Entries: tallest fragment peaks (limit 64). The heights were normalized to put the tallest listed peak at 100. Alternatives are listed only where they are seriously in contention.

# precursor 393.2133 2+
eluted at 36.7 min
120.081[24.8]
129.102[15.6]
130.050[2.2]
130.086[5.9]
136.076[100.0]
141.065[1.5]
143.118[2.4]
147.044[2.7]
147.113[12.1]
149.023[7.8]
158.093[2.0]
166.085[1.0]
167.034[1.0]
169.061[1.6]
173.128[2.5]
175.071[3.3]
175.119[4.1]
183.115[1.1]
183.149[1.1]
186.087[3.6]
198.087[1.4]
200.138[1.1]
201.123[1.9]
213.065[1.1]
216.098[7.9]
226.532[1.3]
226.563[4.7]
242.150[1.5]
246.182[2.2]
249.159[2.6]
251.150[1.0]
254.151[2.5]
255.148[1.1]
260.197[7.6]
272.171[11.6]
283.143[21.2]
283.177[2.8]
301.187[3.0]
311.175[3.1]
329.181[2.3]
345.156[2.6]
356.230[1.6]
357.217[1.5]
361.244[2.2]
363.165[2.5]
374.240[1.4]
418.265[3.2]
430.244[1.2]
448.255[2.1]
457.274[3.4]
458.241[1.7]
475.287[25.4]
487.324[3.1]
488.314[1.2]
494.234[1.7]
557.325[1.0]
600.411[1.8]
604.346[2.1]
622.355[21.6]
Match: YFGGTLK 99%
Calculated monoisotopic mass: 784.4119 Da; Matched intensity: 73%; Bonds covered: 6 of 6; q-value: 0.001; Source protein: Urocanate hydratase (hutU, A0ABX5QSJ1); Observed mass: 784.412 Da
Annotated peaks:
y1	147.113
y2	260.197
y3	361.244
y4	418.265
y5	475.287
y6	622.355
y1-H2O	129.102
y1-NH3	130.086
y4-NH3(2+)	201.123
y5-H2O	457.274
y6-H2O	604.346
a2	283.143
int GGT-H2O	198.087
int GGT	216.098
int GGTL	329.181
int FGGT	363.165
immonium F	120.081
immonium Y	136.076

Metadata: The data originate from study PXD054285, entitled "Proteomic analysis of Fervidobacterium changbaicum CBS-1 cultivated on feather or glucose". Sample source (organism): Fervidobacterium changbaicum. Experimental condition: strain: CBS-1; genome: CP026721. Digestion enzyme: trypsin. The mass spectrometer was Orbitrap Exploris 480.